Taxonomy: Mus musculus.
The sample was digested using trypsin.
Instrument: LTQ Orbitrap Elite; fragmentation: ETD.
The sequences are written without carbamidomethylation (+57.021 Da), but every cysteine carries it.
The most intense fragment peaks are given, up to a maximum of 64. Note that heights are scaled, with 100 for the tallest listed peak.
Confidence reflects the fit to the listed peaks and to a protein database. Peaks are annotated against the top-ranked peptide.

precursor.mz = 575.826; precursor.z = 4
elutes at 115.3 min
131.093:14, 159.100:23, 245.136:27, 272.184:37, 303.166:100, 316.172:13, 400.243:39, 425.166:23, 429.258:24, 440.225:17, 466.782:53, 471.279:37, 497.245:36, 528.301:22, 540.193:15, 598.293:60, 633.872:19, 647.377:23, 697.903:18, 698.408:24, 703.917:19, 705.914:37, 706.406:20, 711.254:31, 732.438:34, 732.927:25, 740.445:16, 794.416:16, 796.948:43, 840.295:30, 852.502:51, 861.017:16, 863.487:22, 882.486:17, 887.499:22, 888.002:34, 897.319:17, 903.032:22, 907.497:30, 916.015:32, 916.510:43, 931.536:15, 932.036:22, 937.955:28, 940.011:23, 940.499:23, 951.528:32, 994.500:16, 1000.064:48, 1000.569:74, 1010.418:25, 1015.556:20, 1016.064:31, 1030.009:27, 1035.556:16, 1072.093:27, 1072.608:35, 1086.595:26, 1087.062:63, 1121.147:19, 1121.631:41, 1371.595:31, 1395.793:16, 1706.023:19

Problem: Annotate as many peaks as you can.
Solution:
* 159.100 = z1 +R
* 272.184 = z2 +L
* 400.243 = z3 +Q
* 471.279 = z4 +A
* 528.301 = z5 +G
* 633.872 = z11^2
* 697.903 = z13^2 +GA
* 852.502 = z16^2 +VPL
* 903.032 = z17^2 +T
* 931.536 = z18^2 +G
* 1000.064 = z19^2 +H
* 303.166 = c3 +LDG
* 440.225 = c4 +H
* 497.245 = c5 +G
* 598.293 = c6 +T
* 794.416 = c8 +VP
* 907.497 = c9 +L
* 1035.556 = c11 +GA
* 887.499 = c17^2
* 916.015 = c18^2 +G
* 951.528 = c19^2 +A
* 1015.556 = c20^2 +Q
* 1072.093 = c21^2 +L
* 245.136 = c2-H
* 698.408 = z13^2 13C
* 888.002 = c17^2 13C
* 916.510 = c18^2 13C
* 932.036 = z18^2 13C
* 1000.569 = z19^2 13C
* 1016.064 = c20^2 13C

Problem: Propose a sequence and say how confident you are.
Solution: LDGHGTVPLGADQILLRGAQLR - near certain

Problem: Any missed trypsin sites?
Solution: missed=1; after R17.

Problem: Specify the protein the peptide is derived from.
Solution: Phospholipid-transporting ATPase IA (Atp8a1, P70704), residues 237 to 258.

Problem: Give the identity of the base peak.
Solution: m/z 303.166 is assigned as c3, that is, the first 3 residues (LDG), charge 1+.